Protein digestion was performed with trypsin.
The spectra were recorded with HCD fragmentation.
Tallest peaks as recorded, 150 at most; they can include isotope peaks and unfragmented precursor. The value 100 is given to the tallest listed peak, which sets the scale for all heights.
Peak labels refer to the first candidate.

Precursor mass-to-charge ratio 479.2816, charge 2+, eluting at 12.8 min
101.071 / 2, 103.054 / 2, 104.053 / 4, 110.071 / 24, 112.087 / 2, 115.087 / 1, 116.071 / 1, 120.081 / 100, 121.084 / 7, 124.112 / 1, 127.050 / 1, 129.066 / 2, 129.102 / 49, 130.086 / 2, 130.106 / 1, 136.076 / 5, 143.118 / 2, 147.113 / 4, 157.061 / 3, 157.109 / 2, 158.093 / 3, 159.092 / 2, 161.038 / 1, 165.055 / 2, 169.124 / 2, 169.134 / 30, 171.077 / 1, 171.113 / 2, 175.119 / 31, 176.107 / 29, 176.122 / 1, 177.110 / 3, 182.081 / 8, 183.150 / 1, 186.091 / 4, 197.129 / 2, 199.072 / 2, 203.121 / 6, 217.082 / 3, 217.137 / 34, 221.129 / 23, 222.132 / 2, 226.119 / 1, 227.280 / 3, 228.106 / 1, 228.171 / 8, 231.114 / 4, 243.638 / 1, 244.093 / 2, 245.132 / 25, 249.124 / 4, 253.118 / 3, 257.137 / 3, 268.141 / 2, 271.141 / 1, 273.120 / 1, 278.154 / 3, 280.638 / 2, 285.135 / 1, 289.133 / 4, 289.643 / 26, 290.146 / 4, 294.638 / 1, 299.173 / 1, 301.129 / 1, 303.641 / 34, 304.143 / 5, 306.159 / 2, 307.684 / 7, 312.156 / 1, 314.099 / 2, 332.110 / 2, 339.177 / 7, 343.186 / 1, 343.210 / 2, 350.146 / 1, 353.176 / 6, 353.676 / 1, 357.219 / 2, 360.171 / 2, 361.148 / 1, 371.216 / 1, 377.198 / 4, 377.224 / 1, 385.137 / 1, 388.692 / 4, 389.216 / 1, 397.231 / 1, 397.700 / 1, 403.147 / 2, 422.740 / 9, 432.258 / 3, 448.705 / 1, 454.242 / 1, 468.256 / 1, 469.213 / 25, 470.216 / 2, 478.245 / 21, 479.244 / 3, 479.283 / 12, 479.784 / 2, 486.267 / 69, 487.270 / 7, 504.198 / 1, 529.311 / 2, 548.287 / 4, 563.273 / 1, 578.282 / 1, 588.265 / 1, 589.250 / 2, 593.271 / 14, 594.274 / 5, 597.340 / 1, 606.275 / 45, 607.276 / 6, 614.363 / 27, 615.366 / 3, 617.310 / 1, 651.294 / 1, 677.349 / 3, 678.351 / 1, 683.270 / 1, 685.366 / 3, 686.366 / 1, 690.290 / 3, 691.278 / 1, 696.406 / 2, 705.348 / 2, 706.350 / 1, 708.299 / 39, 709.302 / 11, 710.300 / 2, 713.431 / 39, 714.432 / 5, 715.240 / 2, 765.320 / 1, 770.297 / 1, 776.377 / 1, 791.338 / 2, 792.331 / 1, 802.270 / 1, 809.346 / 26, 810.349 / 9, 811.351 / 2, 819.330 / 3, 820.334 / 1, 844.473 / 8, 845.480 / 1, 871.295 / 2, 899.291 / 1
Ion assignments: 175.119 = y(1), 389.216 = y(3), 486.267 = y(4), 243.638 = y(4)²⁺, 614.363 = y(5), 307.684 = y(5)²⁺, 713.431 = y(6), 357.219 = y(6)²⁺, 844.473 = y(7), 422.740 = y(7)²⁺, 245.132 = b(2), 157.109 = y(1)-H2O, 158.093 = y(1)-NH3, 273.120 = y(2)-NH3, 468.256 = y(4)-H2O, 597.340 = y(5)-NH3, 299.173 = y(5)-NH3²⁺, 696.406 = y(6)-NH3, 217.137 = a(2), 479.283 = precursor²⁺, 312.156 = internal PVD, 104.053 = Imm-M, 112.087 = Imm-R-NH3, 176.122 = y(1) M+1, 479.784 = precursor²⁺ M+1, 487.270 = y(4) M+1, 615.366 = y(5) M+1, 714.432 = y(6) M+1, 845.480 = y(7) M+1
ID: LMVKPVDR (99%)
Elemental formula: C42H76N12O11S; Calculated mass: 956.5477 Da; Cleavages seen: 6 of 7; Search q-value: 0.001; Measured neutral mass: 956.549 Da; Cleavage: one end was not made by the enzyme